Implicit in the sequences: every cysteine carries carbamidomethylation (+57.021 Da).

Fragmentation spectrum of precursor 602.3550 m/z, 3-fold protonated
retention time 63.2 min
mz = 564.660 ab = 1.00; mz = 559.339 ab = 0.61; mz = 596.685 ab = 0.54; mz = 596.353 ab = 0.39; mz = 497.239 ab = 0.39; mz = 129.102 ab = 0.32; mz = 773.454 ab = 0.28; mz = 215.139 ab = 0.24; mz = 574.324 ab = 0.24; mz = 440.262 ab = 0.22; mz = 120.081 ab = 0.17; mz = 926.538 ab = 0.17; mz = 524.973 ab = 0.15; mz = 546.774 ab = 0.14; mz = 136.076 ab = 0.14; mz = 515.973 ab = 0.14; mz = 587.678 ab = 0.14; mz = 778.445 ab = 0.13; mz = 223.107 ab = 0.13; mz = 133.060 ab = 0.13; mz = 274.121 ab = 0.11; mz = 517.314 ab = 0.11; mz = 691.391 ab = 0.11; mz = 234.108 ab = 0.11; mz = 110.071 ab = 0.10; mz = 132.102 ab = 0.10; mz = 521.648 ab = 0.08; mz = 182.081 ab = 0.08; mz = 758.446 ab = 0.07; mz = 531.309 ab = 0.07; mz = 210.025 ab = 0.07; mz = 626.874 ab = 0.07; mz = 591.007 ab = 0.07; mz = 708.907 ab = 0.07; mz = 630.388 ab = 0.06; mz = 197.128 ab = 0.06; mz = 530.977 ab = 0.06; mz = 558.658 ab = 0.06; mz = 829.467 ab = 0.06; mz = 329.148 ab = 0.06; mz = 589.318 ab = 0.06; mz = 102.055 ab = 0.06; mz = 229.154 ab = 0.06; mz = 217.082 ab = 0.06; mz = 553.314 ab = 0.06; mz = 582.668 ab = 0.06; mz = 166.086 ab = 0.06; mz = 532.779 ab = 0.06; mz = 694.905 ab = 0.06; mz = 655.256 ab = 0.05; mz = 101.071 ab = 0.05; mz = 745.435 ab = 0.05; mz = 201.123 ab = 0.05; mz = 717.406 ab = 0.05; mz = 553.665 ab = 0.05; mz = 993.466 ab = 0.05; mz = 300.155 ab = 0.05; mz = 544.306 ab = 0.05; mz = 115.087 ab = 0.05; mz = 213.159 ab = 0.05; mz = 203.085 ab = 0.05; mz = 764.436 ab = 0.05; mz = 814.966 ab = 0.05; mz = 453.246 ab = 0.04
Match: ELGPRGIRPAGALGARTL 90%
Modifications: none; Monoisotopic mass: 1804.0431 Da; Precursor error: +0.0 ppm; Cleavages seen: 10 of 17; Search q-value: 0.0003; Organism: Homo sapiens; Measured neutral mass: 1804.043 Da
What each peak is: 102.055 -> a1, 132.102 -> y1, 215.139 -> a2, 300.155 -> b3, 440.262 -> b8^2, 517.314 -> y5, 521.648 -> y16^3, 544.306 -> b11-NH3^2, 553.314 -> b5, 559.339 -> y17^3, 596.353 -> precursor-H2O^3, 596.685 -> precursor-NH3^3, 626.874 -> y13^2, 630.388 -> y6, 708.907 -> b15^2, 758.446 -> y8, 773.454 -> y16-NH3^2, 778.445 -> b16-NH3^2, 926.538 -> y10

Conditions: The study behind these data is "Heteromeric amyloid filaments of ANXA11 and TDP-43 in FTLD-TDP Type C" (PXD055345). The sample under study is from Homo sapiens. The sample: material: prefrontal cortex, sarkosyl-insoluble filament extract; clinical group: FTLD-TDP type C; extract: sarkosyl-insoluble, chymotrypsin digest; fraction: 2. The proteins had been digested by chymotrypsin. Peptides were fragmented with HCD and the spectra were recorded on Q Exactive Plus.